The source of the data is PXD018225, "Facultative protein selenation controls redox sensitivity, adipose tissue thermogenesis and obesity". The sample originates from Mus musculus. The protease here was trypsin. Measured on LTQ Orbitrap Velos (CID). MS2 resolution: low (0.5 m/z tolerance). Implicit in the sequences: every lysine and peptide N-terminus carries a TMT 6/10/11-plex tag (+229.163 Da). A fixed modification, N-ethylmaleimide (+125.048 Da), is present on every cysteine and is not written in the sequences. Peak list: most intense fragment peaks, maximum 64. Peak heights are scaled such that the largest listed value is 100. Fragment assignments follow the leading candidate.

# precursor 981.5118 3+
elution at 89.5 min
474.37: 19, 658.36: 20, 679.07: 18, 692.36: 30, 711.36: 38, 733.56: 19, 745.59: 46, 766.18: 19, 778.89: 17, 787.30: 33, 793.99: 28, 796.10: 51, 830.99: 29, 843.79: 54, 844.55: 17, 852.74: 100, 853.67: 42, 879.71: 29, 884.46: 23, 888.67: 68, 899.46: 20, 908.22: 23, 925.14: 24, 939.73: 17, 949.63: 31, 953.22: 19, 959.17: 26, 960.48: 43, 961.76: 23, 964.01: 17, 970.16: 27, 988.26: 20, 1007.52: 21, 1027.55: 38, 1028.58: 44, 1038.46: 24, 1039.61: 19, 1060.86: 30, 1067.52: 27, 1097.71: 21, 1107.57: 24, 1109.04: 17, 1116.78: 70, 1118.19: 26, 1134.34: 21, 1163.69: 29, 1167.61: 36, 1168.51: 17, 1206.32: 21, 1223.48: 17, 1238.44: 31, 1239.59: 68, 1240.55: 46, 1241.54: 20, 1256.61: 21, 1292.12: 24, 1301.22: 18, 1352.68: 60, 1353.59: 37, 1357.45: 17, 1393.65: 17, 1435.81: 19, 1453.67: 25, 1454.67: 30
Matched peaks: 852.74: y12^2 or b12^2 | 1116.78: b16^2 | 1239.59: b8 | 888.67: b13^2 | 1352.68: b9 or y9 | 796.10: b11^2 or y11^2 | 1240.55: b8 13C | 745.59: b10^2 | 1027.55: b6 | 711.36: y4 | 1167.61: y7 | 1238.44: y8 | 1453.67: y10 | 1038.46: y6 | 1107.57: b7-NH3 or b16-H2O^2 | 899.46: b5 | 658.36: b3 | 1039.61: y6 13C | 953.22: b14^2 | 1168.51: y7 13C
Leading candidate: IWEQIQPDLHTNAECVATYK
How sure: 99%
PTMs: only the fixed ones | Elemental formula: C127[13C]8H206N30[15N]2O39S | Calculated mass: 2941.5050 Da | Precursor error: +2.9 ppm | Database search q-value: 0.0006 | Organism: Mus musculus | Observed mass: 2941.514 Da